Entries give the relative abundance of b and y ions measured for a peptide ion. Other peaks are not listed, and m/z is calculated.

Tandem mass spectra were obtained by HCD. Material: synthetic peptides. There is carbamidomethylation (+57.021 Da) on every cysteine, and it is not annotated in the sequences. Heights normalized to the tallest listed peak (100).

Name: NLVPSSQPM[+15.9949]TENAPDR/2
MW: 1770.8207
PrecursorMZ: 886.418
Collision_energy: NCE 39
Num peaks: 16
175.119 37 y1
228.134 100 b2
290.146 2 y2
327.203 57 b3
387.199 24 y3
458.236 16 y4
523.732 10 y9^2
572.279 26 y5
701.321 18 y6
723.320 1 y13^2
802.369 17 y7
949.404 3 y8
1046.457 29 y9
1261.548 2 y11
1348.580 2 y12
1445.633 13 y13

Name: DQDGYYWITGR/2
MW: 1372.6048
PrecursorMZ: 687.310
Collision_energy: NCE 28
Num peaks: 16
175.119 5 y1
232.140 18 y2
244.093 45 b2
333.188 48 y3
359.120 16 b3
416.141 11 b4
446.272 42 y4
579.205 8 b5
632.352 72 y5
742.268 4 b6
795.415 100 y6
928.347 4 b7
958.478 23 y7
1015.500 55 y8
1041.431 2 b8
1130.526 96 y9

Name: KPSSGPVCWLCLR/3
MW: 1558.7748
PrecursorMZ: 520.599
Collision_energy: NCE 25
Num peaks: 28
175.119 9 y1
224.620 4 y3^2
226.155 3 b2
277.650 32 b6^2
281.163 14 y4^2
288.203 10 y2
313.187 27 b3
327.184 10 b7^2
374.202 17 y5^2
400.219 2 b4
407.200 18 b8^2
448.234 94 y3
454.217 41 y6^2
457.241 51 b5
500.239 14 b9^2
552.278 2 y8^2
554.293 5 b6
556.781 4 b10^2
561.318 99 y4
636.797 1 b11^2
653.362 81 b7
716.347 1 y12^2
747.397 100 y5
813.392 34 b8
907.428 34 y6
999.472 10 b9
1006.496 2 y7
1112.556 1 b10

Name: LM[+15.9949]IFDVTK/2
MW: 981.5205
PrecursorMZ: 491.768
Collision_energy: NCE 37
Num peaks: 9
147.113 64 y1
248.160 100 y2
261.127 96 b2
347.229 46 y3
374.211 7 b3
462.256 46 y4
609.324 71 y5
722.408 82 y6
869.444 18 y7

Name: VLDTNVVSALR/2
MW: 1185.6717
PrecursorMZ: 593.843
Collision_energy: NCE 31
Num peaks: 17
175.119 15 y1
213.160 31 b2
288.203 4 y2
328.187 15 b3
359.240 6 y3
429.234 5 b4
430.253 1 y8^2
446.272 31 y4
543.277 10 b5
545.341 66 y5
642.346 6 b6
644.409 24 y6
741.414 3 b7
758.452 26 y7
859.500 30 y8
974.527 100 y9
1087.611 11 y10

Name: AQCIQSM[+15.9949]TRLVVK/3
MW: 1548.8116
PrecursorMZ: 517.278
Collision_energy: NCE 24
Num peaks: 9
147.113 3 y1
200.103 21 b2
246.181 2 y2
360.134 6 b3
475.279 4 y8^2
539.308 10 y9^2
595.850 18 y10^2
675.865 100 y11^2
739.895 2 y12^2

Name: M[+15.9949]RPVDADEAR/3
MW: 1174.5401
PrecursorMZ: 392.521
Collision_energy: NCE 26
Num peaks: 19
175.119 22 y1
201.102 3 b3^2
246.156 57 y2
250.636 2 b4^2
281.135 8 y5^2
304.144 19 b2
308.150 31 b5^2
343.668 3 b6^2
375.199 81 y3
401.197 3 b3
436.709 6 y8^2
490.226 100 y4
500.265 26 b4
514.760 7 y9^2
561.263 60 y5
615.292 82 b5
676.290 46 y6
686.329 14 b6
801.356 4 b7

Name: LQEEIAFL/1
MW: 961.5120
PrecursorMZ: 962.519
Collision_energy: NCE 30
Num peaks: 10
132.102 1 y1
242.150 100 b2
279.170 17 y2
350.207 3 y3
371.193 58 b3
463.292 2 y4
500.235 93 b4
613.319 16 b5
684.356 15 b6
831.425 5 b7

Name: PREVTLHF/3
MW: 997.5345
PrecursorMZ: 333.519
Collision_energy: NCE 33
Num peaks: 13
127.584 3 b2^2
166.086 32 y1
192.106 26 b3^2
254.161 100 b2
292.164 4 b5^2
303.145 89 y2
383.204 61 b3
416.229 10 y3
451.248 5 y7^2
482.272 22 b4
517.277 11 y4
583.320 24 b5
696.404 9 b6

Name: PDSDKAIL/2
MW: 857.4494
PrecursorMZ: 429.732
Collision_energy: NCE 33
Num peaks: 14
132.102 63 y1
213.087 62 b2
245.186 23 y2
272.124 6 b5^2
300.119 18 b3
307.643 40 b6^2
364.185 21 b7^2
415.146 52 b4
444.318 9 y4
543.241 56 b5
614.278 100 b6
646.377 16 y6
727.362 19 b7
761.404 28 y7